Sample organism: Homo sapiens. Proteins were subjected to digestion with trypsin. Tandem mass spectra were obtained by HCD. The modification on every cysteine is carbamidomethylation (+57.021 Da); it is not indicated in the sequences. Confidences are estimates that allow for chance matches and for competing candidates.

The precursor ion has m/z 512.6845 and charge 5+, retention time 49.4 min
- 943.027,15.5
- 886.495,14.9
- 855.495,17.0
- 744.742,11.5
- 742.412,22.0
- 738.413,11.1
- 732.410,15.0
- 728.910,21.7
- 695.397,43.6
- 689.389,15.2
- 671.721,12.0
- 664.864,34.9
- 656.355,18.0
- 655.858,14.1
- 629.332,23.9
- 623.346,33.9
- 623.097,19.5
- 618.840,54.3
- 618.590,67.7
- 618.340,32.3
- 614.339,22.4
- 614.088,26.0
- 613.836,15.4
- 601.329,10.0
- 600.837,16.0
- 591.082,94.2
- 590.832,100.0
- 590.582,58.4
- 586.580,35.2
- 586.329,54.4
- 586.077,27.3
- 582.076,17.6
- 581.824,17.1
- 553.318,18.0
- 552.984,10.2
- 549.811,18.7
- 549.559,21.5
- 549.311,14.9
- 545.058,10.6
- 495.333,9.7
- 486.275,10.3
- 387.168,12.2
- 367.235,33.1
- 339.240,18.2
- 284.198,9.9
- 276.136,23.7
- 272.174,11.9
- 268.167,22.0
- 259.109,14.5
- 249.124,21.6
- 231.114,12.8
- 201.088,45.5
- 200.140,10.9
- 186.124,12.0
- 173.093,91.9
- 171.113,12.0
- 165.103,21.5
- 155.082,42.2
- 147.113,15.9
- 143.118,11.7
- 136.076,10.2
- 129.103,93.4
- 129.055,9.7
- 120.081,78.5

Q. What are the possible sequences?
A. AEFQAKIDSIKQYMQFRKVTK (confidence 0.99)

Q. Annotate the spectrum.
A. 147.113 is y1, 600.837 is y9^2, 664.864 is y10^2, 728.910 is y11^2, 486.275 is y11^3, 552.984 is y13^3, 943.027 is y15^2, 671.721 is y16^3, 695.397 is y17^3, 201.088 is b2, 129.103 is y1-18, 655.858 is y10-18^2, 656.355 is y10-17^2, 173.093 is a2, 120.081 is imm(F), 136.076 is imm(Y), 553.318 is y13^3 isotope

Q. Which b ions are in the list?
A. b2.